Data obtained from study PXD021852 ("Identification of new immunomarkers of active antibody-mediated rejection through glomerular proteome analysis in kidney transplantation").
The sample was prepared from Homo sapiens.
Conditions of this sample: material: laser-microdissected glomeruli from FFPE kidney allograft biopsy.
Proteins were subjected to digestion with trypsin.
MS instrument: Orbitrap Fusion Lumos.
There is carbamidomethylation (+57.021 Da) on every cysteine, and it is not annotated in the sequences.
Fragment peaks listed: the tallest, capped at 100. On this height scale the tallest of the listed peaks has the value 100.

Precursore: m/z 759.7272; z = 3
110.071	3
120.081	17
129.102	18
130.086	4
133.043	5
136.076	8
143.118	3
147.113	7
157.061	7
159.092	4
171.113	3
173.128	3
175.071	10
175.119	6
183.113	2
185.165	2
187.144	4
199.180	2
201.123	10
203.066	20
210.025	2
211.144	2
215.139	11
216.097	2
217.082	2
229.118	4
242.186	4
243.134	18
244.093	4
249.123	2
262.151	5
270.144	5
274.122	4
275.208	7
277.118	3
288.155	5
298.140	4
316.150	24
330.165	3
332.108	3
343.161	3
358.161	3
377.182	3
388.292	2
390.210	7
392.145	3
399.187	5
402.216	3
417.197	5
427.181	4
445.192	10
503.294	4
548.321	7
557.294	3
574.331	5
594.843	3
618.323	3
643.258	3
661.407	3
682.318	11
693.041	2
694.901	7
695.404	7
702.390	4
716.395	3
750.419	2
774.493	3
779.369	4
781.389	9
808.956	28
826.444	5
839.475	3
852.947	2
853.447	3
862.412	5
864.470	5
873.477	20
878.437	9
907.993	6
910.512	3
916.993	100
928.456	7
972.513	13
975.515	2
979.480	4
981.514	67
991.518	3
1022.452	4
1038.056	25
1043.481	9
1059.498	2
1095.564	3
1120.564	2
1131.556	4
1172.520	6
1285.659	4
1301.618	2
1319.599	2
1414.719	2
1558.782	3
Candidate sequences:
  SDLESQ[Deamidated]VESLREELICLKK: 99%
Elemental formula: C96H165N25O36S | Monoisotopic mass: 2276.1570 Da | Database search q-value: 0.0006 | Protein: Keratin, type I cuticular Ha4 (KRT34, O76011) | Precursor neutral mass: 2276.160 Da
What each peak is: y_1-H2O = 129.102; y_1-NH3 = 130.086; immonium C(cam) = 133.043; y_1 = 147.113; int SL-CO = 173.128; a_2 = 175.071; int SL-H2O = 183.113; int SL = 201.123; b_2 = 203.066; int LE-CO = 215.139; int ES = 217.082; int DL = 229.118; int LK = 242.186; int LE = 243.134; int IC = 274.122; y_2 = 275.208; a_3 = 288.155; b_3-H2O = 298.140; b_3 = 316.150; int LES = 330.165; int DLE = 358.161; y_3 = 388.292; int CLK = 402.216; a_4 = 417.197; b_4-H2O = 427.181; b_4 = 445.192; y_4 = 548.321; y_9++ = 594.843; b_6-H2O = 643.258; y_5 = 661.407; y_11++ = 694.901; y_11++ 13C = 695.404; y_12-H2O++ = 750.419; y_6 = 774.493; y_13++ = 808.956; y_14-H2O++ = 864.470; y_14++ = 873.477; y_15-H2O++ = 907.993; y_15++ = 916.993; y_16-H2O++ = 972.513; y_16++ = 981.514; y_17++ = 1038.056; y_18++ = 1095.564